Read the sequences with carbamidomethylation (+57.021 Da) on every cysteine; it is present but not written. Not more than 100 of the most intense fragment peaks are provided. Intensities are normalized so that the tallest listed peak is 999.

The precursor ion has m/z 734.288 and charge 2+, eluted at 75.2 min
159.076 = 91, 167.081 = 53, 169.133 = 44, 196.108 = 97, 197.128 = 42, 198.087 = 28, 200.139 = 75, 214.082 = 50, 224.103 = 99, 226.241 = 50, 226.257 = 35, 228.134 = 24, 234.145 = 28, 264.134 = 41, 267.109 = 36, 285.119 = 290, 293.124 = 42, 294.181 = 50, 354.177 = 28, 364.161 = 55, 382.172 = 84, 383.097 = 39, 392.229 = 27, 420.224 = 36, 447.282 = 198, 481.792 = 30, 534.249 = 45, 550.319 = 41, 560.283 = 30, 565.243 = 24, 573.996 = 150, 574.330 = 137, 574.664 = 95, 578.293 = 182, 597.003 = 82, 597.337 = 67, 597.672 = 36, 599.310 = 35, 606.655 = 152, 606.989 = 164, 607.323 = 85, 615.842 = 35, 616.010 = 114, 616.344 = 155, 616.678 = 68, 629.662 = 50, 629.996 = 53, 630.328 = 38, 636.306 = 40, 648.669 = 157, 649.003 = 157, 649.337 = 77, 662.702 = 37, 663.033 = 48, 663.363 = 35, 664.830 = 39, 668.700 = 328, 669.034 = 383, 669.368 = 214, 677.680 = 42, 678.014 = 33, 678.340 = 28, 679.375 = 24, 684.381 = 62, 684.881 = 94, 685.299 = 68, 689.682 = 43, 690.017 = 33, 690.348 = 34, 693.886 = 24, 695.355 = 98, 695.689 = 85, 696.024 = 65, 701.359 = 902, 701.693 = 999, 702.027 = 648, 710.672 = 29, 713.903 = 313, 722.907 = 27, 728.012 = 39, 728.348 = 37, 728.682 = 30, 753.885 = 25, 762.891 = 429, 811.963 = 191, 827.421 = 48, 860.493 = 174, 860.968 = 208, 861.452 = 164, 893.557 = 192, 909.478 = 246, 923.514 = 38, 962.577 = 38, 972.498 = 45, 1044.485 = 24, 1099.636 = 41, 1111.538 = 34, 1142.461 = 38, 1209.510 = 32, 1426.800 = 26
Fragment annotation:
m/z 200.14: a2
m/z 228.13: b2
m/z 234.15: y2
m/z 565.24: y5
m/z 678.34: y6
m/z 685.30: prec-98(2+)
m/z 1142.46: y10-98
Hits: {"NLS(ph)DLS(ph)LTDDSK": 0.90}
Chemical formula: C53H92N14O30P2
Calculated mass: 1466.5579 Da
Intensity explained: 3%
Cleavages seen: 4 of 11
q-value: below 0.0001
Precursor neutral mass: 1466.561 Da
Residues whose order the peaks leave open: N1-L2, S3-S6, T8-D10, S11-K12

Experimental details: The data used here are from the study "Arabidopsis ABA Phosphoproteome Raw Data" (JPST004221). Source organism: Arabidopsis thaliana. Recorded for this sample: strain: Col-0; genotype: wild type; material: root; treatment: abscisic acid (ABA); dose: 50 µM; time: 0 min; extract: phosphopeptide enrichment (HAMMOC). Enzyme: trypsin. Mass spectrometer Q Exactive, fragmentation HCD.